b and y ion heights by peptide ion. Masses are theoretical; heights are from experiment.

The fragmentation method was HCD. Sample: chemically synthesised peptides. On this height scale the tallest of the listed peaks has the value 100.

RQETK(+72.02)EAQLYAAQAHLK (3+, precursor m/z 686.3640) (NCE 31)
147.113=100% y(1);260.197=100% y(2);285.167=3% b(2);334.198=7% y(6)++;358.190=29% b(5)++;369.716=9% y(7)++;397.256=19% y(3);414.210=15% b(3)
422.712=26% b(6)++;451.248=13% y(8)++;458.230=44% b(7)++;468.293=18% y(4);507.790=5% y(9)++;515.257=17% b(4);522.259=11% b(8)++;578.801=48% b(9)++
596.352=22% y(5);607.338=1% y(11)++;660.333=4% b(10)++;667.389=49% y(6);695.852=2% b(11)++;715.373=32% b(5);731.370=2% b(12)++;738.426=76% y(7)
795.400=8% b(13)++;822.441=1% y(14)++;844.416=54% b(6);901.489=65% y(8);915.453=27% b(7);955.990=1% b(16)++;1014.573=34% y(9);1043.512=62% b(8)
1142.632=12% y(10);1156.596=21% b(9);1213.669=1% y(11);1319.659=2% b(10);1342.711=1% y(12);1390.696=1% b(11)

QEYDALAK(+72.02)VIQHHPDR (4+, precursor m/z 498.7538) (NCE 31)
175.119=46% y(1);194.103=5% y(3)++;258.108=12% b(2);262.632=8% y(4)++;290.146=5% y(2);301.491=2% y(7)+++;331.162=19% y(5)++;334.514=3% y(8)+++
387.199=75% y(3);395.191=12% y(6)++;401.219=14% y(9)+++;421.172=7% b(3);424.898=16% y(10)+++;451.733=36% y(7)++;462.593=13% y(11)+++;486.272=12% y(12)+++
490.253=2% b(12)+++;496.240=1% b(8)++;501.267=71% y(8)++;524.258=32% y(4);524.615=7% y(13)+++;536.199=6% b(4);578.969=4% y(14)+++;601.325=77% y(9)++
602.316=11% b(10)++;607.236=23% b(5);636.844=100% y(10)++;661.316=30% y(5);693.386=20% y(11)++;720.320=7% b(6);728.905=9% y(12)++;786.418=9% y(13)++
789.375=16% y(6);902.459=13% y(7);909.444=1% b(15)++;991.473=3% b(8);1001.528=8% y(8);1090.542=1% b(9);1201.644=1% y(9)

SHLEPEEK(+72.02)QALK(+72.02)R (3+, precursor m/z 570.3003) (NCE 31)
175.119=43% y(1);225.098=33% b(2);234.116=1% b(4)++;244.663=10% y(3)++;280.182=3% y(4)++;282.642=1% b(5)++;338.182=36% b(3);344.211=1% y(5)++
347.164=4% b(6)++;375.235=29% y(2);411.685=1% b(7)++;467.225=83% b(4);488.319=52% y(3);511.743=5% b(8)++;559.356=100% y(4);564.278=8% b(5)
575.772=1% b(9)++;611.291=1% b(10)++;621.838=4% y(9)++;687.415=83% y(5);693.320=15% b(6);822.363=22% b(7);887.531=16% y(6);1016.573=4% y(7)
1022.479=7% b(8);1150.537=2% b(9);1221.575=2% b(10);1334.659=1% b(11)

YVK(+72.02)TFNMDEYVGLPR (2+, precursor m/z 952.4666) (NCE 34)
175.119=33% y(1);263.139=19% b(2);272.172=49% y(2);385.256=7% y(3);442.277=45% y(4);463.255=30% b(3);541.346=14% y(5);564.303=7% b(4)
704.409=25% y(6);833.452=48% y(7);865.411=10% b(14)++;948.479=46% y(8);1079.519=37% y(9);1193.562=64% y(10);1340.630=85% y(11);1441.678=100% y(12)
1641.794=29% y(13)